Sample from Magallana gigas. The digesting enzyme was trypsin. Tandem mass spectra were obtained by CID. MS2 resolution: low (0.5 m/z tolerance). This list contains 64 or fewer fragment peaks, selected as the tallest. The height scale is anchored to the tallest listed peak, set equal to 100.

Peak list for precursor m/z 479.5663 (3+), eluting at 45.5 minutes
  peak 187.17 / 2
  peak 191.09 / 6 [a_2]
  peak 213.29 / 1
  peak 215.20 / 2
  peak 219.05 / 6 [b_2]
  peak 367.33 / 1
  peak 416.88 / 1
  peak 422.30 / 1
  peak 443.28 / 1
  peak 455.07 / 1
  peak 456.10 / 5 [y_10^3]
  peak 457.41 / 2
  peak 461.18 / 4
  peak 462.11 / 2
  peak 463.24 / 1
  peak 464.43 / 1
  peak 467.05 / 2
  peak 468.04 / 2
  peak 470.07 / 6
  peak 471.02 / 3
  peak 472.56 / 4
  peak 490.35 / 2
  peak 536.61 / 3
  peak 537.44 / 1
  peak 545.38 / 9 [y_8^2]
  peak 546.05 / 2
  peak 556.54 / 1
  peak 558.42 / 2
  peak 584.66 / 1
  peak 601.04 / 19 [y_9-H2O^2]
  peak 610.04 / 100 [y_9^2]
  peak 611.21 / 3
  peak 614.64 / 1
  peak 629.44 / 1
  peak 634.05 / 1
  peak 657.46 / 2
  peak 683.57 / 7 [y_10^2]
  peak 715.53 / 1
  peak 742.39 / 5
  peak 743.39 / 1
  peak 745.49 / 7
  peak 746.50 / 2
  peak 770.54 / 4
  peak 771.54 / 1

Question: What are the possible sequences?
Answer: AFEQEVDKWER
Posterior probability: 99%

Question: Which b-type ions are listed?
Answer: b2.

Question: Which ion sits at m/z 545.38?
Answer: Peak m/z 545.38 -> y_8^2: the last 8 residues (QEVDKWER), charge 2+.

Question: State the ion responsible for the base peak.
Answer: You are looking at y_9^2 at m/z 610.04, which corresponds to the last 9 residues (EQEVDKWER), charge 2+.

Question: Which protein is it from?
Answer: Dynein axonemal heavy chain 2 (A0A8W8IH87), residues 1829 to 1839; the same sequence is also encoded elsewhere (other genes: 4).